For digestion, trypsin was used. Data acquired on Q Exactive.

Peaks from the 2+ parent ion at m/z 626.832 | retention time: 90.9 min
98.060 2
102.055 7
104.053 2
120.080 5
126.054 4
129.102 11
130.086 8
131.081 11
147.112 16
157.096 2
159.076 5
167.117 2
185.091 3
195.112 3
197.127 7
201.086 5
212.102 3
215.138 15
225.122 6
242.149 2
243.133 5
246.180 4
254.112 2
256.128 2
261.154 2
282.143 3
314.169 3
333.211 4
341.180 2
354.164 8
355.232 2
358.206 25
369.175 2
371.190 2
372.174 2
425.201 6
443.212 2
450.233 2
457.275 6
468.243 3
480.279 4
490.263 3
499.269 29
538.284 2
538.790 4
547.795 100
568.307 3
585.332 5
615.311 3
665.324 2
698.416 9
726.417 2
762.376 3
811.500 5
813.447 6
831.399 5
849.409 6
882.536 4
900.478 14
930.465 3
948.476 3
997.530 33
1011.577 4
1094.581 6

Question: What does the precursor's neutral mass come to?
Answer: It comes to 1251.649 Da, via (m/z − 1.00728) × 2.

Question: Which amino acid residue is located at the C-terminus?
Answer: It is lysine (K).

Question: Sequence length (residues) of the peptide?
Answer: Residue count: 12.

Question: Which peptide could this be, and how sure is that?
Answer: SAPPSSVFFSVK (0.99)

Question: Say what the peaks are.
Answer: y1 at 147.112, y2 at 246.180, y3 at 333.211, y4 at 480.279, y6 at 726.417, y7 at 813.447, y8 at 900.478, y9 at 997.530, y9(2+) at 499.269, y10 at 1094.581, y10(2+) at 547.795, b2 at 159.076, b3 at 256.128, y1-H2O at 129.102, y1-NH3 at 130.086, y9-H2O(2+) at 490.263, y10-H2O(2+) at 538.790, a2 at 131.081, internal PS-CO at 157.096, internal PP-CO at 167.117, internal PS at 185.091, internal PP at 195.112, internal PPS at 282.143, internal PPSS at 369.175, internal PSSV at 371.190, internal PPSSV at 468.243, internal PPSSVF at 615.311, internal PSSVFF at 665.324, immonium F at 120.080
Likely also present: ELEALIQVPNK (2+, m/z 627.36): b2 at 243.133, y2 at 261.154, y3 at 358.206, b3 at 372.174, b4 at 443.212, y4 at 457.275, y5 at 585.332, y6 at 698.416, y7 at 811.500, y8 at 882.536, y9 at 1011.577